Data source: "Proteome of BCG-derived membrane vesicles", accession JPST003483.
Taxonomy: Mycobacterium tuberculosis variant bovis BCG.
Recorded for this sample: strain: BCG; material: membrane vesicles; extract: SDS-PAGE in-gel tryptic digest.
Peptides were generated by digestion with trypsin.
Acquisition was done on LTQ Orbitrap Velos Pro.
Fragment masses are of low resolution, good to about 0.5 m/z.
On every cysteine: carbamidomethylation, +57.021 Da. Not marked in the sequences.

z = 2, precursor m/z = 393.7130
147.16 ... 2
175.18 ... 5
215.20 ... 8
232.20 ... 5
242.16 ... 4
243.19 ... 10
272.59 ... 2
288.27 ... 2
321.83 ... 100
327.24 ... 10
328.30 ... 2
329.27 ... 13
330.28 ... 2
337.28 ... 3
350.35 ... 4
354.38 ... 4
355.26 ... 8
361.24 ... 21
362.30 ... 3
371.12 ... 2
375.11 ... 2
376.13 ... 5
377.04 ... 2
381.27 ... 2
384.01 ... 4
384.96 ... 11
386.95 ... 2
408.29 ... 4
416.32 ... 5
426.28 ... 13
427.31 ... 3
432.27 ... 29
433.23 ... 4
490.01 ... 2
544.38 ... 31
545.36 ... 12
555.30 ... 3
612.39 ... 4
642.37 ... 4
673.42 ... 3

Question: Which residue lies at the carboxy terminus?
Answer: It is arginine (R).

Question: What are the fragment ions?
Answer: 175.18 -> y1 +R; 232.20 -> y2 +G; 361.24 -> y3 +E; 432.27 -> y4 +A; 545.36 -> y5 +L; 642.37 -> y6 +P; 321.83 -> y6++; 350.35 -> y7++ +G; 242.16 -> b3 +SGP; 355.26 -> b4 +L; 426.28 -> b5 +A; 555.30 -> b6 +E; 612.39 -> b7 +G; 215.20 -> y2-NH3; 337.28 -> b4-H2O; 408.29 -> b5-H2O; 327.24 -> a4; 384.96 -> precursor-H2O++; 362.30 -> y3 isotope; 427.31 -> b5 isotope; 433.23 -> y4 isotope

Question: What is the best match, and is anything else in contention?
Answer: SGPLAEGR
Confidence in the match: 90%

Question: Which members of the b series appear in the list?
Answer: b3, b4, b5, b6 and b7.

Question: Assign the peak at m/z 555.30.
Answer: The signal at m/z 555.30 is annotated b6: the first 6 residues (SGPLAE), charge 1+.